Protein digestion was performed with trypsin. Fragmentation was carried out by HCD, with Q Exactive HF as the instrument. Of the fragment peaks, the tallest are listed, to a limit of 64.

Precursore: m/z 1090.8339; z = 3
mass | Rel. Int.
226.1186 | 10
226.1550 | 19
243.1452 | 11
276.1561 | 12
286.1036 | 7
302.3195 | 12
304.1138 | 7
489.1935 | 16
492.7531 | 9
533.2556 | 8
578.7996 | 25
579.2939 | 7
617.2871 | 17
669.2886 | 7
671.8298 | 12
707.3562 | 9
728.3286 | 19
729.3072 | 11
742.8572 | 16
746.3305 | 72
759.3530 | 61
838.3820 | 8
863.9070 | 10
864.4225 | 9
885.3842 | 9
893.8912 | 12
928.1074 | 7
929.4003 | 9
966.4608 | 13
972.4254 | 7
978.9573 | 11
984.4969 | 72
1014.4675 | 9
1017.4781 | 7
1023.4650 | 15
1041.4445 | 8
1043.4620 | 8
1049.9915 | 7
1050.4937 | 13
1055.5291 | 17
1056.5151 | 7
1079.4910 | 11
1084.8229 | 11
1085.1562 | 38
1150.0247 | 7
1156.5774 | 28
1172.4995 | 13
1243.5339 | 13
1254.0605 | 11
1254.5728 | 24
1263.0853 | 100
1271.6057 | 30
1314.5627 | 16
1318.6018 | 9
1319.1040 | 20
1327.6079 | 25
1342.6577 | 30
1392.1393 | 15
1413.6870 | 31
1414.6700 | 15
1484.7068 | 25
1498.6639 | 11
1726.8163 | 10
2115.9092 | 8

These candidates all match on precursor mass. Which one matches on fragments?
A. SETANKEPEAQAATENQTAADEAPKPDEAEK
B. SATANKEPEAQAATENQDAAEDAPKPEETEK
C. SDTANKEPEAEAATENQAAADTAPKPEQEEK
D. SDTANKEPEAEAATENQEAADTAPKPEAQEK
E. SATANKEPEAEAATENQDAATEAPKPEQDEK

Result: C, SDTANKEPEAEAATENQAAADTAPKPEQEEK. Ion matches (b and y): 6 for A, 3 for B, 34 for C, 21 for D and 7 for E.

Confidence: 99%
Ions assigned: int(PK) = 226.1550, int(NK) = 243.1452, y2 = 276.1561, b3-H2O = 286.1036, b3 = 304.1138, b5 = 489.1935, y8++ = 492.7531, y4 = 533.2556, y10++ = 578.7996, b6 = 617.2871, y12++ = 671.8298, y13++ = 707.3562, b7-H2O = 728.3286, b7-NH3 = 729.3072, y14++ = 742.8572, b7 = 746.3305, y6 = 759.3530, y16++ = 863.9070, b17-NH3++ = 885.3842, b17++ = 893.8912, b18++ = 929.4003, b9 = 972.4254, y18++ = 978.9573, y8 = 984.4969, y19++ = 1014.4675, b10 = 1043.4620, y20++ = 1049.9915, y20++ isotope = 1050.4937, y9 = 1055.5291, prec-H2O+++ = 1084.8229, prec-NH3+++ = 1085.1562, y22++ = 1150.0247, y10 = 1156.5774, b11 = 1172.4995, b12 = 1243.5339, y24-H2O++ = 1254.0605, y11-NH3 = 1254.5728, y24++ = 1263.0853, y11 = 1271.6057, b13 = 1314.5627, y25-H2O++ = 1318.6018, y25-NH3++ = 1319.1040, y25++ = 1327.6079, y12 = 1342.6577, y13 = 1413.6870, y14 = 1484.7068, y16 = 1726.8163